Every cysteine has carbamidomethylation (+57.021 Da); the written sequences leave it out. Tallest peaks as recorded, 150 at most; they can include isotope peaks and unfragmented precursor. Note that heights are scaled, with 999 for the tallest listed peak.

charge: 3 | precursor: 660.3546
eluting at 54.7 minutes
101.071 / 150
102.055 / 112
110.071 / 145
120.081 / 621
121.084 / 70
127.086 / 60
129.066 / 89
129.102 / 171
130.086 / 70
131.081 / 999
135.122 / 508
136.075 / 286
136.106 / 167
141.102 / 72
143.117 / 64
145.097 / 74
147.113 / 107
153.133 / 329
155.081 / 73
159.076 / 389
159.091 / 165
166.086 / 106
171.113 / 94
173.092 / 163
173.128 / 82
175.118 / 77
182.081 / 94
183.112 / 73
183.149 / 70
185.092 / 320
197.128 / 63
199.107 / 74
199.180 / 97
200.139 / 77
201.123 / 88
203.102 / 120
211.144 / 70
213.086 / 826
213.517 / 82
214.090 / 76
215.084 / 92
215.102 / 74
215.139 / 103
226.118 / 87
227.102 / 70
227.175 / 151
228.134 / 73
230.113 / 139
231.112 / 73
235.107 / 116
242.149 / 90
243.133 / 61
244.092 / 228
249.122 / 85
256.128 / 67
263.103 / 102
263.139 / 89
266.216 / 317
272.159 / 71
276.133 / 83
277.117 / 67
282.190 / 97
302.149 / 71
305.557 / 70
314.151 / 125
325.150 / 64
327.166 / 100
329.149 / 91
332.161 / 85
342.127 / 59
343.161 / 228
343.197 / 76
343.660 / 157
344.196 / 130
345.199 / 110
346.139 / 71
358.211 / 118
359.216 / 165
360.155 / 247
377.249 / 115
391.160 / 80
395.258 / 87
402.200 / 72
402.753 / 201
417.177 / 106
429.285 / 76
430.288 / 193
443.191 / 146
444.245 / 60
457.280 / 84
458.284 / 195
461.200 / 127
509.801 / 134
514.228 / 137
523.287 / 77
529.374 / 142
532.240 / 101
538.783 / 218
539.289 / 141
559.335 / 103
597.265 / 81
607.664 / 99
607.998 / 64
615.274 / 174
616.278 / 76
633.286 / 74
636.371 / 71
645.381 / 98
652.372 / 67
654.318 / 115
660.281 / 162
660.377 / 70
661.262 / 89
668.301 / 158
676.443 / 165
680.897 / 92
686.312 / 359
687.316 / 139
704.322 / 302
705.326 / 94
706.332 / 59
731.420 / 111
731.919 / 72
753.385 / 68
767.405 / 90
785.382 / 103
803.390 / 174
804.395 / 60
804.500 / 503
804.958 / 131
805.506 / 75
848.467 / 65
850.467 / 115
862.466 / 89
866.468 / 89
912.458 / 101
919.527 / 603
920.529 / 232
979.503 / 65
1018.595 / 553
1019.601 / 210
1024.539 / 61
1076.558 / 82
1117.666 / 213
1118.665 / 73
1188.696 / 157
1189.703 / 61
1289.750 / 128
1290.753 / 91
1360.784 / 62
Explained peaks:
153.13  y1
266.22  y2
395.26  y3
529.37  y4
676.44  y5
804.50  y7
402.75  y7^2
919.53  y8
1018.60  y9
509.80  y9^2
1117.67  y10
559.34  y10^2
1188.70  y11
1289.75  y12
645.38  y12^2
1360.78  y13
680.90  y13^2
731.42  y14^2
804.96  y15^2
862.47  y16^2
607.66  y17^3
159.08  b2
256.13  b3
135.12  y1-H2O
136.11  y1-NH3
377.25  y3-H2O
636.37  y12-H2O^2
131.08  a2
228.13  a3
244.09  DGA internal
272.16  TAV internal
276.13  GAF internal
343.16  VDGA internal
343.20  ATAV internal
360.16  PDF internal
391.16  DGAF internal
461.20  PDFT internal
532.24  PDFTA internal
633.29  PDFTAT internal
102.06  immonium E
120.08  immonium F
121.08  immonium F+i
608.00  y17^3+i
731.92  y14^2+i
805.51  y7+i
920.53  y8+i
1019.60  y9+i
1118.67  y10+i
1189.70  y11+i
1290.75  y12+i
Candidate: SAPDFTATAVVDGAFK[+6.0201]EIK[+6.0201]
Est. probability: 99%
Chemical formula: C77[13C]12H139N21O29
Calculated mass: 1978.0450 Da
Bonds covered: 16 of 18
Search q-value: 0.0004
Species: Mus musculus
Precursor neutral mass: 1978.042 Da
Stretches of unproven order: S1-A2, G13-A14

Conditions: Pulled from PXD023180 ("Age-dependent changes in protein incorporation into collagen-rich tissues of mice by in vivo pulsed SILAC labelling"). The sample was obtained from Mus musculus. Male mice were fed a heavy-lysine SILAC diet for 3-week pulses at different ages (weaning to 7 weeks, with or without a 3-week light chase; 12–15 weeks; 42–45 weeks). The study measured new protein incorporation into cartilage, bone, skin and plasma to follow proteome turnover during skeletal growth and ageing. Sample conditions: treatment: pulsed SILAC heavy lysine diet. The peptides result from digestion with trypsin. Precursors were fragmented using HCD.